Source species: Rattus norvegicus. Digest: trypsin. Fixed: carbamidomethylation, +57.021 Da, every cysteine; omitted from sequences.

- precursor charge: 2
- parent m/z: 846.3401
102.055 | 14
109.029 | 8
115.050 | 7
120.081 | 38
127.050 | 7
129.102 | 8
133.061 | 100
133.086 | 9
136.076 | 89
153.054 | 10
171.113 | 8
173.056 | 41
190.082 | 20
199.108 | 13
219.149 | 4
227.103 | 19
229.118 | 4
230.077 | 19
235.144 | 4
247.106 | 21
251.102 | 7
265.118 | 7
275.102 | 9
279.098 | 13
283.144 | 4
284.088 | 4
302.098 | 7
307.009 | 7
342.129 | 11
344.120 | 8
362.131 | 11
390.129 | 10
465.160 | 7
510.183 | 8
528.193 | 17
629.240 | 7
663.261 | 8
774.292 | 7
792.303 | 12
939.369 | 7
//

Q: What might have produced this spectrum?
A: {"TPEDGEYFVEYDGGN": "99%"}

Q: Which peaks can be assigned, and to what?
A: [(102.055, "imm E"), (115.050, "y(1)-H2O"), (120.081, "imm F"), (133.061, "y(1)"), (136.076, "imm Y"), (171.113, "a(2)"), (173.056, "y(2)-NH3"), (190.082, "y(2)"), (199.108, "b(2)"), (227.103, "internal-PE"), (229.118, "internal-VE"), (230.077, "y(3)-NH3"), (247.106, "y(3)"), (251.102, "internal-YD-CO"), (279.098, "internal-YD"), (284.088, "internal-EDG-H2O"), (302.098, "internal-EDG"), (342.129, "internal-PED"), (344.120, "y(4)-H2O"), (362.131, "y(4)"), (465.160, "internal-DGEY"), (528.193, "internal-PEDGE"), (629.240, "b(6)"), (774.292, "b(7)-H2O"), (792.303, "b(7)"), (939.369, "b(8)")]

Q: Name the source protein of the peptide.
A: Major urinary protein (P02761), residues 93 to 107 (not unique: other genes encoding it, 8).

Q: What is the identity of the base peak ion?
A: You are looking at y(1) at m/z 133.061, which corresponds to the last residue (N), charge 1+.

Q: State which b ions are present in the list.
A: b2, b6, b7 and b8.

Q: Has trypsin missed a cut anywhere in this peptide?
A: Missed sites: 0.